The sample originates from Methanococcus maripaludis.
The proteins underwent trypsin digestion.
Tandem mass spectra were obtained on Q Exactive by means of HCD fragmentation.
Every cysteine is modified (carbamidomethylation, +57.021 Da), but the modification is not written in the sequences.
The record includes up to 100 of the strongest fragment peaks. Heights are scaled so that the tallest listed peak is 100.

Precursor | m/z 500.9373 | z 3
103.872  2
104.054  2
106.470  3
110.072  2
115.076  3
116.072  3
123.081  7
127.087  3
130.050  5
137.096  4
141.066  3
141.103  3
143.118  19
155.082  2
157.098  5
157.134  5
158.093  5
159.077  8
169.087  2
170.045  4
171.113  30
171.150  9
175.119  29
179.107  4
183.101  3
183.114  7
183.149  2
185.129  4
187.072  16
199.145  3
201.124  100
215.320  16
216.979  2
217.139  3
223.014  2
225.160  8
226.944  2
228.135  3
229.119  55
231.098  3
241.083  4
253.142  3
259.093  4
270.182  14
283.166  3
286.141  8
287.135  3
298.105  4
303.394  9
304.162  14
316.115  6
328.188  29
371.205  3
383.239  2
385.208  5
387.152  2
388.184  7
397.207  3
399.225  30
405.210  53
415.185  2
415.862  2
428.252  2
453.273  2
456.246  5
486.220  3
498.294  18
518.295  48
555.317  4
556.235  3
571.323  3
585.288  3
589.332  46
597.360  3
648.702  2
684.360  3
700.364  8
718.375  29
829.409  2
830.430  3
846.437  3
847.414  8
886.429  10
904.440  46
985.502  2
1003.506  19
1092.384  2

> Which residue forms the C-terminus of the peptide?
The residue is arginine (R).

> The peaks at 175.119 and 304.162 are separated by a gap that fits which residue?
Gap: 129.043 | Match: glutamate (E) | Residue mass: 129.043

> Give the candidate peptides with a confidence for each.
DLVAVVGEEALTER (confidence 0.99)

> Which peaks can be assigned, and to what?
143.118 int. VA-CO | 157.098 int. VG | 157.134 int. AL-CO | 158.093 y1-NH3 | 159.077 int. GE-CO | 171.113 int. VA | 171.150 int. VV-CO | 175.119 y1 | 185.129 int. AL | 187.072 int. GE | 199.145 int. VV | 201.124 a2 | 229.119 b2 | 231.098 int. TE | 241.083 int. EE-H2O | 259.093 int. EE | 270.182 int. VAV | 286.141 int. VGE | 287.135 y2-NH3 | 298.105 int. GEE-H2O | 304.162 y2 | 316.115 int. GEE | 328.188 b3 | 385.208 int. VVGE | 387.152 int. GEEA | 388.184 y3-NH3 | 399.225 b4 | 405.210 y3 | 415.185 int. VGEE | 498.294 b5 | 518.295 y4 | 571.323 y5-H2O | 589.332 y5 | 597.360 b6 | 700.364 y6-H2O | 718.375 y6 | 829.409 y7-H2O | 847.414 y7 | 886.429 y8-H2O | 904.440 y8 | 985.502 y9-H2O | 1003.506 y9

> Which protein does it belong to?
A-type ATP synthase subunit B (atpB, Q6LYE6), residues 389 to 402.

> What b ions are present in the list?
b2, b3, b4, b5 and b6.